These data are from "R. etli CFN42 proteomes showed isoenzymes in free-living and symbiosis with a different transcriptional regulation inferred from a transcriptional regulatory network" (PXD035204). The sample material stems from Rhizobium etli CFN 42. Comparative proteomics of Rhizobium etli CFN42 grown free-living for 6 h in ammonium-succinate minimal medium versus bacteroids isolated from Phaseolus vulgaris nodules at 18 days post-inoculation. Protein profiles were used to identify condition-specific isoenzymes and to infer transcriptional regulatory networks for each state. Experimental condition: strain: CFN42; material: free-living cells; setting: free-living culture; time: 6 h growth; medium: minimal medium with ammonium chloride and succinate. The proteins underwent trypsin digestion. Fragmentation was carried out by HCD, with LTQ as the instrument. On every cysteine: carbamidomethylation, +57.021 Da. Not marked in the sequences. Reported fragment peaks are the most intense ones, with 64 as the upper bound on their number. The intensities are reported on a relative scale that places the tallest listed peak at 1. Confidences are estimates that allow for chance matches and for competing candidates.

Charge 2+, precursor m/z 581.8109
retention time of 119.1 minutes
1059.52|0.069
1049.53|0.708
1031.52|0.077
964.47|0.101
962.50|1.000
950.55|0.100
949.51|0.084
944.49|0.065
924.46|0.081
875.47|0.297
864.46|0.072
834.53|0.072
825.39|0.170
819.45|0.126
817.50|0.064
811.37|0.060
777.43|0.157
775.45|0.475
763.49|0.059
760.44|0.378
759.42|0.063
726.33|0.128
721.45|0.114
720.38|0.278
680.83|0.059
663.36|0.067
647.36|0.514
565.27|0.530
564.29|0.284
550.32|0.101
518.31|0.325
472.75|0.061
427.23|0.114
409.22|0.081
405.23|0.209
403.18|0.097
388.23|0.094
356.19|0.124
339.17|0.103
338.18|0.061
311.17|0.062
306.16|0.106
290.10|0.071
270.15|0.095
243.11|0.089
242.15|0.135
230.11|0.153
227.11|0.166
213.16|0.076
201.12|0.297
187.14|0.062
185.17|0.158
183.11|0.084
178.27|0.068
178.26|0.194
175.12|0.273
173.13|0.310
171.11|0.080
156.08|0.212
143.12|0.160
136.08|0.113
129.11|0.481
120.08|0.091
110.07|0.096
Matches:
1. LSSDLEIVMR [99%]
Formula: C49H87N13O17S
Precursor error: +0.8 ppm
Protein: Phospho-2-dehydro-3-deoxyheptonate aldolase (aroG, Q2K7N7)
Protein's organism: Rhizobium etli
Precursor neutral mass: 1161.607 Da
Annotation: 175.12 (y1), 306.16 (y2), 405.23 (y3), 518.31 (y4), 647.36 (y5), 760.44 (y6), 875.47 (y7), 962.50 (y8), 1049.53 (y9), 201.12 (b2), 403.18 (b4), 944.49 (y8-H2O), 472.75 (y8-H2O^2), 1031.52 (y9-H2O), 183.11 (b2-H2O), 270.15 (b3-H2O), 173.13 (a2), 185.17 (int. IV-CO), 213.16 (int. IV), 290.10 (int. SSD)